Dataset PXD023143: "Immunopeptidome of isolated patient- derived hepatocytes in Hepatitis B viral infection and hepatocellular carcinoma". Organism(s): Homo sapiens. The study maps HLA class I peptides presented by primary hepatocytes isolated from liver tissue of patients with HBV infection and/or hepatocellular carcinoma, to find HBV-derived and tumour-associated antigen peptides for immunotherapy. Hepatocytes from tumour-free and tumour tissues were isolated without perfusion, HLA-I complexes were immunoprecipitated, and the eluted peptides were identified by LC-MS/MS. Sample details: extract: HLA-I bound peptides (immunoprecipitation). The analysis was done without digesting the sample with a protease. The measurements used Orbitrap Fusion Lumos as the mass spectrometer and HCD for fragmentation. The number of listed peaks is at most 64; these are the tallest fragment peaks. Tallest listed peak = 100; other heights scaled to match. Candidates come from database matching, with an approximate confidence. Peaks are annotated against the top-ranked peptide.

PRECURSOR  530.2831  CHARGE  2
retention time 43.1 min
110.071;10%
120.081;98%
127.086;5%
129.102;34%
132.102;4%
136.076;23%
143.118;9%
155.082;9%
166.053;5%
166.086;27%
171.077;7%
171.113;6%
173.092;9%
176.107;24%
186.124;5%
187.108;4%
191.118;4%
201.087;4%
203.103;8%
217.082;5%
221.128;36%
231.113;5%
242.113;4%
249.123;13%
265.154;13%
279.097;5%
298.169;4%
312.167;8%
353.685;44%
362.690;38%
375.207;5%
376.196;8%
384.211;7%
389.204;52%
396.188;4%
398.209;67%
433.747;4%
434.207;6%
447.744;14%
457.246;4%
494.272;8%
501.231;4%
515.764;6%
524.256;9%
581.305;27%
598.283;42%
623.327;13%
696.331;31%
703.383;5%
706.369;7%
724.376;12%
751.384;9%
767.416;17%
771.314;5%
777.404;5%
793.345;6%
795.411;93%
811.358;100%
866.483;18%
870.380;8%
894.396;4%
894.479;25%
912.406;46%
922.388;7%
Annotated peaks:
110.07	H immonium
120.08	F immonium
143.12	internal AV-CO
155.08	internal TA-H2O
166.09	y1
171.11	internal AV
173.09	internal TA
265.15	y2
312.17	b5^2
353.69	b6-H2O^2
362.69	b6^2
389.20	b7-H2O^2
398.21	b7^2
447.74	b8^2
524.26	b4
623.33	b5
706.37	b6-H2O
724.38	b6
767.42	a7
777.40	b7-H2O
795.41	b7
866.48	a8
894.48	b8
Peptide candidates:
1. TRHEVTAVF (99%)
Calculated monoisotopic mass: 1058.5509 Da | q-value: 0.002 | Species: Homo sapiens | Measured neutral mass: 1058.552 Da | Stretches of unproven order: T1-E4